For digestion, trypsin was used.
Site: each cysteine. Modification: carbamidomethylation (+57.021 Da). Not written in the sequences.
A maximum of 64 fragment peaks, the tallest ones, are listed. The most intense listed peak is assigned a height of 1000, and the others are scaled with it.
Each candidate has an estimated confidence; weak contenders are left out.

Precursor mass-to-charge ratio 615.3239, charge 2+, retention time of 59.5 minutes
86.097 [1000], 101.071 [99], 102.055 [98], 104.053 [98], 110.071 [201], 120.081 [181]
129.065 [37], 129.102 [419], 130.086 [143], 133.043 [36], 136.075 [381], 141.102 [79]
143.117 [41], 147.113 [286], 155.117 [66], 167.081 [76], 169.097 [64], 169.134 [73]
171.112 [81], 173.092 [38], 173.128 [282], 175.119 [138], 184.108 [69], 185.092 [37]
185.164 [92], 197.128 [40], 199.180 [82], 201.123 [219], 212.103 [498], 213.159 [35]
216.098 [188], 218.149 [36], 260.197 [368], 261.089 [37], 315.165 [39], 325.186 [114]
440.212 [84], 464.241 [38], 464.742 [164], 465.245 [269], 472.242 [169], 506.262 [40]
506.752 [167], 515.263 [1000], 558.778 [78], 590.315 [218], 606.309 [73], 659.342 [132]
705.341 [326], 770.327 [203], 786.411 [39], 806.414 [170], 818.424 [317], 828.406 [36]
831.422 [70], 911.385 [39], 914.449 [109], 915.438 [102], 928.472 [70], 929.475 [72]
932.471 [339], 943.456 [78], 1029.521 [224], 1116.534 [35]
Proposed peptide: LSPNIDTNDLK (0.99)
Molecular formula: C52H88N14O20
Backbone bonds with an ion: 8 of 10
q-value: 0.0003
Neutral mass: 1228.633 Da
Order taken from the database: T7-D9
Ions assigned:
  86.097 imm(L/I)
  129.102 y1-18
  130.086 y1-17
  147.113 y1
  167.081 int SP-18
  173.128 a2
  184.108 int PN-28
  185.092 int SP
  201.123 b2
  212.103 int PN
  216.098 int TN
  260.197 y2
  325.186 int PNI
  440.212 int PNID
  472.242 y4-17
  506.262 y9-18(2+)
  506.752 y9-17(2+)
  515.263 y9(2+)
  558.778 y10(2+)
  590.315 y5
  705.341 y6
  818.424 y7
  914.449 y8-18
  915.438 y8-17
  932.471 y8
  1029.521 y9